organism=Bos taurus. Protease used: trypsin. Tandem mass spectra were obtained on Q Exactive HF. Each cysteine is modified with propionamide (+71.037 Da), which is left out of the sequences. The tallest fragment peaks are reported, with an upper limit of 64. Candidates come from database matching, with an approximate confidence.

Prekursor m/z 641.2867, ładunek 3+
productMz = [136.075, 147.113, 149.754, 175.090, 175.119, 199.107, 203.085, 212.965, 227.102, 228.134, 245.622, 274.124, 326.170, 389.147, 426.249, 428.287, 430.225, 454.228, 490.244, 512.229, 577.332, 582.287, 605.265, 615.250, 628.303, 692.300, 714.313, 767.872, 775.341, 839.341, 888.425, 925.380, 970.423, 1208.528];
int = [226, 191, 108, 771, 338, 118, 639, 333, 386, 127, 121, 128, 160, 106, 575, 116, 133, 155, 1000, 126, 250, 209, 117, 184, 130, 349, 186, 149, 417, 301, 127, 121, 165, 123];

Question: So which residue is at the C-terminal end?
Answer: R, arginine.

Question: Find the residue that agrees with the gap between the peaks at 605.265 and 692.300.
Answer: A residue mass of 87.032, that of serine (S), matches the observed gap of 87.035.

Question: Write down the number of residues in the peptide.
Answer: The peptide is 17 residues long.

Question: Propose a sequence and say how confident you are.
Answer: AMADPEVQQIM(ox)SDPAM(ox)R (confidence 99%)

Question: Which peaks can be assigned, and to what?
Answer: 175.12 [y1], 490.24 [y4], 245.62 [y4++], 605.27 [y5], 692.30 [y6], 839.34 [y7], 1208.53 [y10], 203.09 [b2], 274.12 [b3], 389.15 [b4], 615.25 [b6], 714.31 [b7], 970.42 [b9], 426.25 [y4-CH4SO], 628.30 [y6-CH4SO], 775.34 [y7-CH4SO], 888.43 [y8-CH4SO], 175.09 [a2], 199.11 [int(PE-CO)], 227.10 [int(PE)], 228.13 [int(VQ)], 326.17 [int(PEV)], 454.23 [int(PEVQ)], 582.29 [int(PEVQQ)]

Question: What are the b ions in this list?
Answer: b2, b3, b4, b6, b7 and b9.

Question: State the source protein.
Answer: Stress-induced-phosphoprotein 1 (STIP1, Q3ZBZ8), residues 489 to 505; the same sequence is also encoded elsewhere (other genes: 1).